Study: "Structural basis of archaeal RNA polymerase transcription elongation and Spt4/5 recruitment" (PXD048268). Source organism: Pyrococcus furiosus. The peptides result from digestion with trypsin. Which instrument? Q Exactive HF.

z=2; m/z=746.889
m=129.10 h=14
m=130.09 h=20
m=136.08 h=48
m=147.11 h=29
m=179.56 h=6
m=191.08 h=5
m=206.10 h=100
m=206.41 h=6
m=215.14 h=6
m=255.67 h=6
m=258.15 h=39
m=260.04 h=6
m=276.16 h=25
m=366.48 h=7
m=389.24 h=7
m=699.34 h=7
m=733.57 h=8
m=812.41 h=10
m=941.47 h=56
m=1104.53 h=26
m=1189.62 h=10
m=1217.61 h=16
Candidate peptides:
- IADRENIEYLEK, 0.99
Molecular formula: C65H105N17O23
Calculated monoisotopic mass: 1491.7569 Da
Bonds covered: 6 of 11
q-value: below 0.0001
Source protein: PUA domain-containing protein (PF0071, Q8U4L1)
Position in protein: 231-242
Protein's organism: Pyrococcus furiosus
Order not shown by the fragments: I1-N6
Assignments: 129.10: y1-H2O+, 130.09: y1-NH3+, 136.08: imm Y, 147.11: y1+, 258.15: y2-H2O+, 276.16: y2+, 389.24: y3+, 699.34: b6+, 812.41: b7+, 941.47: b8+, 1104.53: b9+, 1189.62: a10+, 1217.61: b10+